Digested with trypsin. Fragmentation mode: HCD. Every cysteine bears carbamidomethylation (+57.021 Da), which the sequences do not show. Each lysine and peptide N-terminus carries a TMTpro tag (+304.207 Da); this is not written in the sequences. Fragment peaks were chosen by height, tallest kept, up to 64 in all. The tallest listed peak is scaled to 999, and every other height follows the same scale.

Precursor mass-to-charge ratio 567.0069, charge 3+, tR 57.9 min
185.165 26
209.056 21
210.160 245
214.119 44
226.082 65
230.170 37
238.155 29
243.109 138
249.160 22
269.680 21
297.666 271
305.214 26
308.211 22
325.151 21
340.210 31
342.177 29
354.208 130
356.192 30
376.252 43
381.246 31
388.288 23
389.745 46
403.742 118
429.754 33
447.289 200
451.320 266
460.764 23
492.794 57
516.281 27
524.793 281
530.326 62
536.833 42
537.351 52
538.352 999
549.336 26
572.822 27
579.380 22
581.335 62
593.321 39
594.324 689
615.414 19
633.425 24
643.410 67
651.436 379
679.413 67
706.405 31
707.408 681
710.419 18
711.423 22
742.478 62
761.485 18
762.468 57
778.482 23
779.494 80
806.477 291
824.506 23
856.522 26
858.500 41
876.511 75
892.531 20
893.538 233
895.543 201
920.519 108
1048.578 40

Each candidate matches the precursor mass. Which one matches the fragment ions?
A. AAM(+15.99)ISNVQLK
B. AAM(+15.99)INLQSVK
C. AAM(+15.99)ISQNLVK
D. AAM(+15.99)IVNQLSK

AAM(+15.99)IVNQLSK, listed as D.

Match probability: 99%
Fragment annotation: 214.12 -> int(VN), 243.11 -> int(NQ), 269.68 -> y2++, 305.21 -> cleaved tag, 342.18 -> int(VNQ), 356.19 -> int(NQL), 376.25 -> b1, 381.25 -> y4-H2O++, 447.29 -> b2, 451.32 -> y1, 530.33 -> b3-CH4SO, 538.35 -> y2, 594.32 -> b3, 633.43 -> y3-H2O, 643.41 -> b4-CH4SO, 651.44 -> y3, 679.41 -> a4, 707.41 -> b4, 742.48 -> b5-CH4SO, 761.49 -> y4-H2O, 762.47 -> y4-NH3, 778.48 -> a5, 779.49 -> y4, 806.48 -> b5, 856.52 -> b6-CH4SO, 876.51 -> y5-NH3, 893.54 -> y5, 920.52 -> b6, 1048.58 -> b7